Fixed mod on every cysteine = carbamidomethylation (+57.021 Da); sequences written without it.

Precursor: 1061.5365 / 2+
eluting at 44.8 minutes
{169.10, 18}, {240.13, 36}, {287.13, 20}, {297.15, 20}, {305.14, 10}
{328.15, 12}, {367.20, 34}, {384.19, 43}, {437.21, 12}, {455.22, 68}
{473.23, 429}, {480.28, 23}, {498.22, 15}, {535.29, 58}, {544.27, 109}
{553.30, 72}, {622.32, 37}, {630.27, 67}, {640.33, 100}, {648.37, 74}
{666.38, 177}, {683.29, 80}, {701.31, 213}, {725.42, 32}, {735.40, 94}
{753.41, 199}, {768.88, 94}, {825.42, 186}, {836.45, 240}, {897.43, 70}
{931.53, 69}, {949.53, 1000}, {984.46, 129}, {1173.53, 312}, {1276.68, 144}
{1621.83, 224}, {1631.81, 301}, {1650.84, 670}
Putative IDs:
* LPPTASVSPVPTESTNAPAAGSA (good)
Matched intensity: 60%
Cleavages seen: 8 of 22
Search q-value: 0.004
Protein: Nucleic acid binding protein (LOC102601596, M1CKN2)
Location: 81-103
Measured neutral mass: 2121.058 Da
Termini: one end was not made by the enzyme
Residues whose order the peaks leave open: L1-A5, S6-V7, P9-V10, P11-E13, S14-N16, P18-A19, A20-A23
Fragment ions:
  169.10 internal AP
  240.13 internal APA
  287.13 y4-18
  297.15 internal PAAG
  305.14 y4
  328.15 internal PTE
  367.20 internal PPTA
  384.19 internal TNAP
  455.22 y6-18
  473.23 y6
  480.28 b5
  544.27 y7
  553.30 internal PPTASV
  648.37 b7-18
  666.38 b7
  725.42 a8
  735.40 b8-18
  753.41 b8
  931.53 b10-18
  949.53 b10
  1173.53 y13
  1276.68 b13
  1631.81 b17-18

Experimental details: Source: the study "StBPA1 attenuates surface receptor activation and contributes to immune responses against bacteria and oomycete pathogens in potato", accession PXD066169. The specimen is from Solanum tuberosum. The sample: material: recombinant protein (GST-StBPA) in vitro kinase reaction; treatment: MBP-StBAK1 kinase domain. Protease used: trypsin. The experiment used Q Exactive as its mass spectrometer.